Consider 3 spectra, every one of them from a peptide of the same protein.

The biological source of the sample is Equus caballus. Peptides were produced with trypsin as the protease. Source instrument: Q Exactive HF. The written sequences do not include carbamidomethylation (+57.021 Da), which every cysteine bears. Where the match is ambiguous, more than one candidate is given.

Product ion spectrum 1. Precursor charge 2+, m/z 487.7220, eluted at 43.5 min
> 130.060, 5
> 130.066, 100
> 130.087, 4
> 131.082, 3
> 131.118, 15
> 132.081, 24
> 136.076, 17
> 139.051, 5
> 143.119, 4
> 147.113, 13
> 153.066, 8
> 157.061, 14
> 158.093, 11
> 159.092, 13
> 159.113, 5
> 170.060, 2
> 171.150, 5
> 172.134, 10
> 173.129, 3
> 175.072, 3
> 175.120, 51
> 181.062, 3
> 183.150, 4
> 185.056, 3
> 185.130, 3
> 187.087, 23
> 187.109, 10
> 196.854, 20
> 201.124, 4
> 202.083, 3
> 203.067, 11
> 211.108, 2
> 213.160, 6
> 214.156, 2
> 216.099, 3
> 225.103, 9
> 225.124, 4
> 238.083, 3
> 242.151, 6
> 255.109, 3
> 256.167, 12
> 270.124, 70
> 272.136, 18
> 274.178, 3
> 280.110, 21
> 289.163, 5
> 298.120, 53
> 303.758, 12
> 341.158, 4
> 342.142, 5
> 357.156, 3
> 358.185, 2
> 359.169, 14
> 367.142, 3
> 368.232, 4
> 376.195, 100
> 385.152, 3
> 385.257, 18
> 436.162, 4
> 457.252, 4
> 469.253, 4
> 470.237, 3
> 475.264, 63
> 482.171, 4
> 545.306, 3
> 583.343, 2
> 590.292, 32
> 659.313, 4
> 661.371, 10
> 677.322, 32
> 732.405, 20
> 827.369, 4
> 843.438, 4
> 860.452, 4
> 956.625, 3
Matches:
1. [Gln->pyro-Glu]-QWSDVSNR (confidence 99%)
Marked peaks: y3 = 376.195, a2 = 270.124, y4 = 475.264, b2 = 298.120, y1 = 175.120, y5 = 590.292, y6 = 677.322, b2-H2O = 280.110, y2-NH3 = 272.136, y3-NH3 = 359.169, imm W = 159.092, internal-SD = 203.067, y1-NH3 = 158.093, internal-VS = 187.109, internal-VS-CO = 159.113, y2 = 289.163, y4-H2O = 457.252, b4-H2O = 482.171, y6-H2O = 659.313, internal-SD-H2O = 185.056, internal-SN = 202.083, b3 = 385.152, b3-H2O = 367.142, internal-SD-CO = 175.072, a3 = 357.156, y3-H2O = 358.185

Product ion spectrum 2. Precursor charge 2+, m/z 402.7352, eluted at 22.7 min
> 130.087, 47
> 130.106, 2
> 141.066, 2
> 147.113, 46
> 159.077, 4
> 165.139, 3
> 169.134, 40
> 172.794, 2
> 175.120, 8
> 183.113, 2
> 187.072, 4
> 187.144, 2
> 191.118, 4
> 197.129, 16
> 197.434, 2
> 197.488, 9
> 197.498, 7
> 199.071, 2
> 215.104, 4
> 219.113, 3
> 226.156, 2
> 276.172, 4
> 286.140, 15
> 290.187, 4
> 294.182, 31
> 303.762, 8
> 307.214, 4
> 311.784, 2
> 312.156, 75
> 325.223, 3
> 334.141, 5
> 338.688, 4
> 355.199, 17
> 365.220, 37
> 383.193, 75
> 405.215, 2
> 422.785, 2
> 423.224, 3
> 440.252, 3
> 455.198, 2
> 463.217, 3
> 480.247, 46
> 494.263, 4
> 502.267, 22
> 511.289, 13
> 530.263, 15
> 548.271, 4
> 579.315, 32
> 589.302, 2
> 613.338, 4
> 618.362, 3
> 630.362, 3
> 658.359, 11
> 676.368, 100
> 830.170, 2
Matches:
1. KPVDAFK (confidence 99%)
Marked peaks: y6 = 676.368, internal-PVDA = 383.193, internal-PVD = 312.156, y1-NH3 = 130.087, y1 = 147.113, y4 = 480.247, internal-PV-CO = 169.134, y3 = 365.220, y5 = 579.315, y2 = 294.182, internal-PV = 197.129, internal-PVDAF = 530.263, internal-VDA = 286.140, b5 = 511.289, b6 = 658.359, internal-DAF = 334.141, b5-NH3 = 494.263, internal-DA-CO = 159.077, y2-H2O = 276.172, y6^2+ = 338.688, b3-H2O = 307.214, internal-AF-CO = 191.118, internal-DA = 187.072, internal-VD = 215.104, b4 = 440.252, a6 = 630.362, y4-NH3 = 463.217, b4-NH3 = 423.224, internal-AF = 219.113, b3 = 325.223, b2 = 226.156

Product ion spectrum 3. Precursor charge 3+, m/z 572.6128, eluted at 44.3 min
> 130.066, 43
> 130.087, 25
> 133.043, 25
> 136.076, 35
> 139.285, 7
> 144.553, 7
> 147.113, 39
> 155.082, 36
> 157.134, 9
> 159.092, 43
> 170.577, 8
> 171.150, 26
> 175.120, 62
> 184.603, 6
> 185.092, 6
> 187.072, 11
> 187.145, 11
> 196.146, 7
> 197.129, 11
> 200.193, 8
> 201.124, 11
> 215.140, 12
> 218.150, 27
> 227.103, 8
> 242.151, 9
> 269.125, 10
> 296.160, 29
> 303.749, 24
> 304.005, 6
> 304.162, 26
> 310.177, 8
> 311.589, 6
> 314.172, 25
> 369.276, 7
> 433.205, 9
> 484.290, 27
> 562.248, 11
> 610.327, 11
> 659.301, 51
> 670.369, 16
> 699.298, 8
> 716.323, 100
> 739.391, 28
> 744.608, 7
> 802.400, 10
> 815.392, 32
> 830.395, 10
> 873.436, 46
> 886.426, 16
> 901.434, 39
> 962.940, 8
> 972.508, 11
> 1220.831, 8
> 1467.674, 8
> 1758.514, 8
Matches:
1. ERVVWCAVGPEEER (confidence 99%)
Marked peaks: y6 = 716.323, y1 = 175.120, y5 = 659.301, imm W = 159.092, b7 = 901.434, internal-GP = 155.082, y7 = 815.392, b4 = 484.290, y2 = 304.162, imm C(cam) = 133.043, y8 = 886.426, b5 = 670.369, y4 = 562.248, b6 = 830.395, b2-NH3 = 269.125, a6 = 802.400, y3 = 433.205, y6-NH3 = 699.298, internal-PE = 227.103, b3-NH3^2+ = 184.603

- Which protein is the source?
  Lactotransferrin (LTF, O77811).

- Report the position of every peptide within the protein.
  KPVDAFK (243-249), ERVVWCAVGPEEER (349-362), QWSDVSNR (366-373).

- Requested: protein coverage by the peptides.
  The protein has 695 residues and they cover 29 of them (4%).